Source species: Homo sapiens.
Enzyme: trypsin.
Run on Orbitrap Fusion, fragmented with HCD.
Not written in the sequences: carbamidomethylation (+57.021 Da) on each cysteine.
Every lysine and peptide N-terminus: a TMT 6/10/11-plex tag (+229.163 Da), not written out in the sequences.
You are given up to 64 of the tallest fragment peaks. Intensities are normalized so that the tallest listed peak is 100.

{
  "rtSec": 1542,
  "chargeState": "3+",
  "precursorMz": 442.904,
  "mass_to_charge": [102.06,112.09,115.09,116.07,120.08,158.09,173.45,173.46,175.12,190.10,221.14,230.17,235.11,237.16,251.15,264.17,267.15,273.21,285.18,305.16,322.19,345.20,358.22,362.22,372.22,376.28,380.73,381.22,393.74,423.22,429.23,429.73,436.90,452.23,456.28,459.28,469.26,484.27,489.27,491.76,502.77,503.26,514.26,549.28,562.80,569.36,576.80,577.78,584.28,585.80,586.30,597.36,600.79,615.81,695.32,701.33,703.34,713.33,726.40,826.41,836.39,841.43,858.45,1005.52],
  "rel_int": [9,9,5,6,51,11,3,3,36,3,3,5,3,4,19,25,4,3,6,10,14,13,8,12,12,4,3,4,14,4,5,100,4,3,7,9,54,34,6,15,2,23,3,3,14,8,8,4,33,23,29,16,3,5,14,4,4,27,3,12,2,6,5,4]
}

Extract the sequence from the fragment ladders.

Precursor (3+) at m/z 442.904: neutral mass 1325.690 Da.

Here is the y series, read from the C-terminus and starting from water plus a proton (19.018):
y1 175.12: +156.10 = R
y2 322.19: +147.07 = F
y3 469.26: +147.07 = F
y4 584.28: +115.02 = D
y5 713.33: +129.05 = E
y6 826.41: +113.08 = L/I
Beyond the last y ion, up to the whole peptide (MH+): 500.29 = a gap, perhaps D + R, after taking off the terminal +229.16

b-ion series, N-terminus onward, starting at 1.007 (a proton):
b1 345.20: +344.19 = D with the terminal +229.16
b? 858.45: +513.25 = a stretch of undetermined residues
b? 1005.52: +147.07 = F
How far from the last b ion to MH+ minus water? 303.17 = a gap, perhaps F + R

Given the precursor mass, the b ion at 345.20 and the y ion at 826.41 break bonds that are 156.09 apart: R

The peptide matched here is DRIEDFFR; its mass is calculated as 1325.693 Da. Telling L from I takes more than these masses.

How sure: secure
Peak annotations:
175.12,y1 +R
322.19,y2 +F
469.26,y3 +F
584.28,y4 +D
713.33,y5 +E
826.41,y6 +I
491.76,y7²⁺ +R
345.20,b1 +D
251.15,b2²⁺ +R
372.22,b4²⁺ +IE
858.45,b5 +D
429.73,b5²⁺
1005.52,b6 +F
503.26,b6²⁺
576.80,b7²⁺ +F
158.09,y1-NH3
305.16,y2-NH3
452.23,y3-NH3
695.32,y5-H2O
484.27,b2-NH3
597.36,b3-NH3
726.40,b4-NH3
841.43,b5-NH3
436.90,precursor-H2O³⁺
514.26,internal-RIED
102.06,imm E
112.09,imm R-NH3
120.08,imm F
230.17,intact tag